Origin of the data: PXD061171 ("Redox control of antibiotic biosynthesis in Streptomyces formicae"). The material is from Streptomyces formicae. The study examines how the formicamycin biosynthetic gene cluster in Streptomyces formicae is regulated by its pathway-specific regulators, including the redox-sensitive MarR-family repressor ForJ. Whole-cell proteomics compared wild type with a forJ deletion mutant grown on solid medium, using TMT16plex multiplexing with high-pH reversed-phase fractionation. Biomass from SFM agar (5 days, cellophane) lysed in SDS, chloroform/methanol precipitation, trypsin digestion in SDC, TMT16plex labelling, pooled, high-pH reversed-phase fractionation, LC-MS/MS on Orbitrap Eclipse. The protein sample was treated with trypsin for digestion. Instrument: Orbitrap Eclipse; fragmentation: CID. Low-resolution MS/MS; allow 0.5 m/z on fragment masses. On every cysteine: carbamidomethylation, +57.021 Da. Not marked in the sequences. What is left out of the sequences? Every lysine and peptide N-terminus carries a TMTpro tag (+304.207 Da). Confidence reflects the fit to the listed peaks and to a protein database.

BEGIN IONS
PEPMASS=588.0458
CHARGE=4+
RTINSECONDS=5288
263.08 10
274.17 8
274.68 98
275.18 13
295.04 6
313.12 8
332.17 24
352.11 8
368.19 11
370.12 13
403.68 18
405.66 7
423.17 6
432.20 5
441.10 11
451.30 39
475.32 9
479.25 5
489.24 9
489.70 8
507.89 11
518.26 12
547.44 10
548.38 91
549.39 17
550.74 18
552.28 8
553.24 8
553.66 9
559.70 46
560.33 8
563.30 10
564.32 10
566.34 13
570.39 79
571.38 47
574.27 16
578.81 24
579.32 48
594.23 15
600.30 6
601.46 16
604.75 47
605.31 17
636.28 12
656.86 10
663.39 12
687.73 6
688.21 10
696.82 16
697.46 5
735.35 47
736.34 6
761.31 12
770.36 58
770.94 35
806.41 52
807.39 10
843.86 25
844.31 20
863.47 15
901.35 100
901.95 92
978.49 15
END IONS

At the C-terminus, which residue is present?
Residue: lysine (K).

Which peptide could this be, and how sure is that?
{"FESHCGWPSFFDPK": "very strong"}

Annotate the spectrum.
y(2)^2 = 274.68; y(3)^2 = 332.17; y(4)^2 = 405.66; y(1) = 451.30; y(5)^2 = 479.25; y(2) = 548.38; y(2)+i = 549.39; a(2) = 553.24; b(2)-H2O = 563.30; b(7)^2 = 604.75; y(3) = 663.39; b(9)-H2O^2 = 687.73; b(9)^2 = 696.82; b(10)^2 = 770.36; b(11)^2 = 843.86; b(12)^2 = 901.35

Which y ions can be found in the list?
y1, y2, y3, y4 and y5.